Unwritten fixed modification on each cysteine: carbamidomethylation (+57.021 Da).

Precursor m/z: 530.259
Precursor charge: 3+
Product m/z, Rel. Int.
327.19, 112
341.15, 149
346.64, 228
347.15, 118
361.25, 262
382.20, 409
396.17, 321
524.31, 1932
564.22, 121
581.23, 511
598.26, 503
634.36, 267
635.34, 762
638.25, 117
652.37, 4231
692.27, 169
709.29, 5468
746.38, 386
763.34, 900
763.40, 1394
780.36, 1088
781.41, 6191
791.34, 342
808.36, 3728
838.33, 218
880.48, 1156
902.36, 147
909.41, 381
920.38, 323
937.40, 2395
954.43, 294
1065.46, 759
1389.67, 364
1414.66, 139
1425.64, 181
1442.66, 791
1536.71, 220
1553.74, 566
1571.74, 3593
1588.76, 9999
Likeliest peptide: AQHEDQVEQYK[hydroxyisobutyryl]K
Probability: 90%
Alternatives: nothing close
Chemical formula: C68H105N19O25 | Calculated mass: 1587.7529 Da | Intensity explained: 85% | Cleavages seen: 8 of 11 | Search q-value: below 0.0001 | Protein match: Prelamin-A/C (Lmna, P48678) | Protein positions: 250-261 | Species: Mus musculus | Observed mass: 1587.755 Da
What each peak is: 361.25 y2; 524.31 y3; 652.37 y4; 781.41 y5; 880.48 y6; 1389.67 y10; 581.23 b5; 709.29 b6; 808.36 b7; 937.40 b8; 1065.46 b9; 1442.66 b11; 634.36 y4-H2O; 635.34 y4-NH3; 763.40 y5-H2O; 382.20 y5-H2O++; 692.27 b6-NH3; 346.64 b6-NH3++; 791.34 b7-NH3; 396.17 b7-NH3++; 920.38 b8-NH3; 780.36 a7; 909.41 a8; 1414.66 a11; 1588.76 prec

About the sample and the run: In terms of species, the sample is from Mus musculus. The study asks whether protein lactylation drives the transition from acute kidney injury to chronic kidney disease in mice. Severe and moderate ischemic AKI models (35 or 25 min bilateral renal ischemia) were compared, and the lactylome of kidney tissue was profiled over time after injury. Sample details: material: kidney. Digestion protease: trypsin. Spectrometer: timsTOF Pro. Multiply charged fragments may be listed at their singly charged m/z, since the data were charge-deconvoluted.